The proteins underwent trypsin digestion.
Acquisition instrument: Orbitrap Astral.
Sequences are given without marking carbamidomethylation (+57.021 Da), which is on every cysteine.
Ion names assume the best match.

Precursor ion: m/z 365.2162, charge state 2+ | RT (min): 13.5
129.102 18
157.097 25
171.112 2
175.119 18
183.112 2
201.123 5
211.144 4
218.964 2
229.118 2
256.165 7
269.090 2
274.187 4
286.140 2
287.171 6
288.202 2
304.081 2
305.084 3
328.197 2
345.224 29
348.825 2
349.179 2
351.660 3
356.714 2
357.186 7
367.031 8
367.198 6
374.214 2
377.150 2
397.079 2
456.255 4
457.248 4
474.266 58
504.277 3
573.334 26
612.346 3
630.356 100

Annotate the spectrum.
175.119 -> y1, 274.187 -> y2, 345.224 -> y3, 474.266 -> y4, 573.334 -> y5, 287.171 -> y5^2, 630.356 -> y6, 157.097 -> b2, 256.165 -> b3, 328.197 -> y3-17, 456.255 -> y4-18, 612.346 -> y6-18, 367.198 -> b4-18, 129.102 -> a2, 171.112 -> AV internal, 201.123 -> VE-28 internal, 229.118 -> VE internal, 286.140 -> GVE internal

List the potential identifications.
VGVEAVR
Confidence: 99%

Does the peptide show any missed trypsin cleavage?
None present.

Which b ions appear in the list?
b2 and b3.

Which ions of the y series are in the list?
y1, y2, y3, y4, y5 and y6.